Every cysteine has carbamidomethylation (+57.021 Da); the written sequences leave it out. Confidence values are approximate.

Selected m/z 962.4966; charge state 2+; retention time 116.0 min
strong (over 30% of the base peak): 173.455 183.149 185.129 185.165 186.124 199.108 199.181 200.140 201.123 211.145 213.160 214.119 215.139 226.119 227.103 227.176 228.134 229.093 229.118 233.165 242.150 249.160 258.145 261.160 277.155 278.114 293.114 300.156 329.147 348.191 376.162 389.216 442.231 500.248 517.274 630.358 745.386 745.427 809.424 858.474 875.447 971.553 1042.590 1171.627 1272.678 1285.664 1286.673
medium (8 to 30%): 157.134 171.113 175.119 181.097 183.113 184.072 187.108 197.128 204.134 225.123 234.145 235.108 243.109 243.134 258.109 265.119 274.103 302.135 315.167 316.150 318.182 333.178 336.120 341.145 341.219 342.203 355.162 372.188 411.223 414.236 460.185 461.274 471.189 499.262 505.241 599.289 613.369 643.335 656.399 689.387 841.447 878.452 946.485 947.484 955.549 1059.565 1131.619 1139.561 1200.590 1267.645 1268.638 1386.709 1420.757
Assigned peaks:
  389.216 y3 +NQK
  517.274 y4 +Q
  630.358 y5 +L
  745.386 y6 +D
  858.474 y7 +L
  971.553 y8 +L
  1042.590 y9 +A
  1171.627 y10 +E
  1272.678 y11 +T
  277.155 b2 +LY
  505.241 b4 +NN
  258.145 y2-17
  372.188 y3-17
  499.262 y4-18
  500.248 y4-17
  841.447 y7-17
  249.160 a2
  302.135 internal TEA
  342.203 internal LLD
  376.162 internal NNF
Top hit: LYNNFTEALLDLQNQK
Reliability: 99%
Formula: C86H134N22O28
Calculated mass: 1922.9738 Da
Cleavages seen: 11 of 15
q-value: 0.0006
Species: Fusobacterium nucleatum

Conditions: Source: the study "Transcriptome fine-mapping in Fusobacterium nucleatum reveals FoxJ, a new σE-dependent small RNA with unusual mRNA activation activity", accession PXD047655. Organism: Fusobacterium nucleatum subsp. nucleatum ATCC 23726. The study maps transcript 5' and 3' ends in Fusobacterium nucleatum and characterises FoxJ, a sigma E-dependent small RNA. Proteomics compared cells overexpressing FoxJ from a plasmid with empty-plasmid controls, by analysis of an excised SDS gel band and by label-free total proteome analysis. The sample: strain: ATCC 23726; material: cells; genome: NZ_CP028109.1. Digestion enzyme: trypsin. Which instrument and fragmentation? Orbitrap Fusion and HCD.